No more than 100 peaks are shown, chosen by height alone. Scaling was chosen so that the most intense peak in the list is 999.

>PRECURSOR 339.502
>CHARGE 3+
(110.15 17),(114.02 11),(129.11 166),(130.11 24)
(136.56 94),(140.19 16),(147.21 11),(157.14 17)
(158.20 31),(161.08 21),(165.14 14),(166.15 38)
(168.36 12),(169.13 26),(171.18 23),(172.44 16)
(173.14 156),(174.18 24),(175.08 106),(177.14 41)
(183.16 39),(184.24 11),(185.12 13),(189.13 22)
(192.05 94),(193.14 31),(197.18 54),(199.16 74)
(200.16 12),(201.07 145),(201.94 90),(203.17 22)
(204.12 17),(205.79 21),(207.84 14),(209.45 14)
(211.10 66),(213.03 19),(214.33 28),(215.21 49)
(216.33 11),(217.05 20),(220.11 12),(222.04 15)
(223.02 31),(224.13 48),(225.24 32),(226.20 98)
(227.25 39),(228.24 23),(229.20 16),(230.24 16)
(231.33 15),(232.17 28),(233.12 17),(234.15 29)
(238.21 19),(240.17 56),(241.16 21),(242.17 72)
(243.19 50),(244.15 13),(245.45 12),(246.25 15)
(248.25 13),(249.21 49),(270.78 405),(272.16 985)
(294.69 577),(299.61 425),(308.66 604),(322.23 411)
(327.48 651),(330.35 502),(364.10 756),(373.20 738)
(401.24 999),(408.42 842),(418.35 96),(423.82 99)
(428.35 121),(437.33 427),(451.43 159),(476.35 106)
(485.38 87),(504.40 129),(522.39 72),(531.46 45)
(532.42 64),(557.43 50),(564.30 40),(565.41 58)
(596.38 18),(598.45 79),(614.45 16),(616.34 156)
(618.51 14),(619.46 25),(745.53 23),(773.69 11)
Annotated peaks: 175.08: y1, 272.16: y2, 136.56: y2^2+, 401.24: y3, 201.07: y3^2+, 428.35: b4, 485.38: b5, 616.34: b6, 308.66: b6^2+, 373.20: b7^2+
Peptide matches:
1) GRVDGMEPR 0.99
Chemical formula: C40H69N15O14S
Monoisotopic mass: 1015.4869 Da
Matched intensity: 33%
Bond coverage: 5 of 8
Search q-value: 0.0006
Protein: Elongation factor G (fusA, A6QEJ9)
Observed mass: 1015.484 Da
Order taken from the database: G1-D4

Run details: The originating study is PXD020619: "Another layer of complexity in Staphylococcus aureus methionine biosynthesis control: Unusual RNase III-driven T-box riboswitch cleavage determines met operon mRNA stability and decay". Sample organism: Staphylococcus aureus subsp. aureus str. Newman. The proteins had been digested by trypsin. Low-resolution MS/MS; allow 0.5 m/z on fragment masses.